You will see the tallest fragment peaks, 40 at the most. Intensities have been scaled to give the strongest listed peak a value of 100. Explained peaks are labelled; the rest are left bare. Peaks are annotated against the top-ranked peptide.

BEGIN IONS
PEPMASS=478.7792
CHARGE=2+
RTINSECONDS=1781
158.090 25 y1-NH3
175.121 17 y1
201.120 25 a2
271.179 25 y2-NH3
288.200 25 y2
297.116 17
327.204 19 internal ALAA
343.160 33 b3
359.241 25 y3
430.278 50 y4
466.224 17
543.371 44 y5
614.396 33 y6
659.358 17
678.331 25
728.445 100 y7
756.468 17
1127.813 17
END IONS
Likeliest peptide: IDNALAAIR
ID confidence: uncertain
Alternatives: VENALAALR (uncertain)

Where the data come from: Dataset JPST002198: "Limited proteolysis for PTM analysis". Proteins were cut into peptides with trypsin. MS/MS acquired on TripleTOF 5600.